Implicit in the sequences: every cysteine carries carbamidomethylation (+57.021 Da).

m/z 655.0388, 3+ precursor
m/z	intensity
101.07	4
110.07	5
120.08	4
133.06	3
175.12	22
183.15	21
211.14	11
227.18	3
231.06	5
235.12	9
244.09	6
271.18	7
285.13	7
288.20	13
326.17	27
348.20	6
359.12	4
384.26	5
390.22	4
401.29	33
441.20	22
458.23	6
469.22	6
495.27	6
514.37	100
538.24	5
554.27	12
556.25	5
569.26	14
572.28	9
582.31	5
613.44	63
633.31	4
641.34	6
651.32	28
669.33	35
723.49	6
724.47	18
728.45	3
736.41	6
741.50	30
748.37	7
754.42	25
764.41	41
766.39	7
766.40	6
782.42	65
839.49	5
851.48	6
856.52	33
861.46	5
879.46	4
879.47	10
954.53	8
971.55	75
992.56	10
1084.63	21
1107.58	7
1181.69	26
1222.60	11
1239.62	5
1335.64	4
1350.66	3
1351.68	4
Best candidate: IPHFSSLPLDDQVILLR
Confidence in the match: 99%
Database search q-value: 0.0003; Precursor neutral mass: 1962.095 Da
Assignments: 514.37 = y4, 971.55 = y8, 782.42 = b7, 613.44 = y5, 764.41 = b7-H2O, 669.33 = b6, 856.52 = y7, 401.29 = y3, 741.50 = y6, 651.32 = b6-H2O, 326.17 = internal-PLD, 1181.69 = y10, 754.42 = a7, 441.20 = internal-PLDD, 175.12 = y1, 1084.63 = y9, 183.15 = a2, 724.47 = y6-NH3, 569.26 = internal-PLDDQ, 288.20 = y2, 211.14 = b2, 1222.60 = b11, 992.56 = b9, 879.47 = b8, 235.12 = internal-PH, 954.53 = y8-NH3, 271.18 = y2-NH3, 1107.58 = b10, 285.13 = internal-HF, 244.09 = internal-DQ, 641.34 = a6, 851.48 = a8, 469.22 = internal-PHFS, 348.20 = b3, 495.27 = b4, 231.06 = internal-DD, 861.46 = b8-H2O, 556.25 = internal-PHFSS, 110.07 = imm(H), 839.49 = y7-NH3, 384.26 = y3-NH3, 101.07 = imm(Q), 120.08 = imm(F), 359.12 = internal-DDQ, 1350.66 = b12, 227.18 = internal-IL

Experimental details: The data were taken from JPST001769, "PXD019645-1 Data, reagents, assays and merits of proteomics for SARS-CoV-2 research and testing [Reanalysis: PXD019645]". Proteins were proteolysed with trypsin. Measured on Orbitrap Fusion Lumos.